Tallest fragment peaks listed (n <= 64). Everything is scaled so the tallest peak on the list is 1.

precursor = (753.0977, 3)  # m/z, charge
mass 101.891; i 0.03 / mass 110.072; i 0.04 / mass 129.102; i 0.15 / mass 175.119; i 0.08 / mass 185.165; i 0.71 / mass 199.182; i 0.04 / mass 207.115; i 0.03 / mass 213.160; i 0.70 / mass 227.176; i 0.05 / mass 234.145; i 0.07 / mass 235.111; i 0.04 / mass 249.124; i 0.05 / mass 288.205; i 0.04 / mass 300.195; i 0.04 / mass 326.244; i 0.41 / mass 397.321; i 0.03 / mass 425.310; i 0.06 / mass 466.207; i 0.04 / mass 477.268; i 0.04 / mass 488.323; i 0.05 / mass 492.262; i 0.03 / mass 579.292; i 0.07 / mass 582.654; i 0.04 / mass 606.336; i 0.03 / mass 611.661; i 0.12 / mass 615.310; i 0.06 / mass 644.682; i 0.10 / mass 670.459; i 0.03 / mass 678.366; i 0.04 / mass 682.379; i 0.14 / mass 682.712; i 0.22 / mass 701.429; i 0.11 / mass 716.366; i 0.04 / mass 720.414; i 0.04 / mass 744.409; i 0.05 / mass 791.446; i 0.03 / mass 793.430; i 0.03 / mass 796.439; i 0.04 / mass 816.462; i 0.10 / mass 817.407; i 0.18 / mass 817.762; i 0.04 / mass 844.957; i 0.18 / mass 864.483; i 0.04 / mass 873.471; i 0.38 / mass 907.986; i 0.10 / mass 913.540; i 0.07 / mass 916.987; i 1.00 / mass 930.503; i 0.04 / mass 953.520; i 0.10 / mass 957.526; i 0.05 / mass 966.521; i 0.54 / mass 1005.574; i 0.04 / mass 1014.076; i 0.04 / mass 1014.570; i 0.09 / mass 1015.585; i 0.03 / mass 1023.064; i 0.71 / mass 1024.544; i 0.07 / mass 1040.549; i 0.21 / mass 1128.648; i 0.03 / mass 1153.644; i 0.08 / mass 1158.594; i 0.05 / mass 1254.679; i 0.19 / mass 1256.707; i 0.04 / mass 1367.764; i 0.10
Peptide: VILVSGPSHLTISHDNVTLVR (near certain)
Formula: C100H169N29O30; Calculated monoisotopic mass: 2256.2590 Da; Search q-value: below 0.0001; Protein match: Coenzyme A biosynthesis bifunctional protein CoaBC (coaBC, F0RF91); Position in protein: 233-253
Peak annotations: 916.987 -> y17^2; 1023.064 -> y19^2; 185.165 -> a2; 213.160 -> b2; 966.521 -> y18^2; 326.244 -> b3; 873.471 -> y16^2; 682.712 -> y19^3 iso1; 1040.549 -> y9; 1254.679 -> y11; 844.957 -> y15^2; 682.379 -> y19^3; 701.429 -> y6; 644.682 -> y18^3; 907.986 -> y17-H2O^2; 1367.764 -> y12; 816.462 -> y7; 953.520 -> y8; 1153.644 -> y10; 175.119 -> y1; 425.310 -> b4; 227.176 -> IL internal; 957.526 -> y18-H2O^2; 488.323 -> y4; 744.409 -> y13-NH3^2; 110.072 -> Imm-H; 477.268 -> y8^2; 466.207 -> HDNV internal; 300.195 -> LVS internal; 796.439 -> y14^2; 199.182 -> IL-CO internal; 397.321 -> a4

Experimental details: Organisms in this study: Cellulophaga lytica and Pseudosulfitobacter pseudonitzschiae. Experimental condition: material: cells from agar colonies; medium: RMAR agar (1.2% agar). The enzyme used for digestion was trypsin. Tandem mass spectra were obtained on Orbitrap Exploris 480 by means of HCD fragmentation.